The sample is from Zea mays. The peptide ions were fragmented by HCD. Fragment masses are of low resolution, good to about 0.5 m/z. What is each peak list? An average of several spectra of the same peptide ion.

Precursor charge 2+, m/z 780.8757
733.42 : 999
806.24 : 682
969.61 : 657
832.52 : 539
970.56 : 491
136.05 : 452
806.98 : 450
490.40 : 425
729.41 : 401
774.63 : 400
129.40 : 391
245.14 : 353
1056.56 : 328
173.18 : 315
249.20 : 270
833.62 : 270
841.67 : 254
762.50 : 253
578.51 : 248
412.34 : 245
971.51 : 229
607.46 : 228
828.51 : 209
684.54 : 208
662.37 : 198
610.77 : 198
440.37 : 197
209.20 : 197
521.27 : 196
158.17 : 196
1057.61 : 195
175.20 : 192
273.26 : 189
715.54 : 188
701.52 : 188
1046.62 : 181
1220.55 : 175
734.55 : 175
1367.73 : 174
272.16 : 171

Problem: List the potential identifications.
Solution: LYEDAHVAGDFAPR
Reliability: 99%

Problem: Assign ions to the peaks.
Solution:
* 136.05 = imm Y
* 158.17 = y1-NH3
* 175.20 = y1
* 249.20 = a2
* 272.16 = y2
* 490.40 = y4
* 521.27 = b4
* 578.51 = y11++
* 662.37 = y6
* 701.52 = a6
* 715.54 = y13-H2O++ or y7-H2O
* 729.41 = b6
* 733.42 = y7
* 734.55 = y7 isotope
* 828.51 = b7
* 832.52 = y8
* 833.62 = y8 isotope
* 969.61 = y9
* 970.56 = y9 isotope

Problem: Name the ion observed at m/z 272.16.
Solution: The signal at m/z 272.16 is annotated y2: the last 2 residues (PR), charge 1+.

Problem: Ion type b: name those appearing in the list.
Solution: b4, b6 and b7.

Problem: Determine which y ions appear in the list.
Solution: y1, y2, y4, y6, y7, y8, y9 and y11.

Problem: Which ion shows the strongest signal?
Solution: m/z 733.42 is y7: the last 7 residues (AGDFAPR), charge 1+.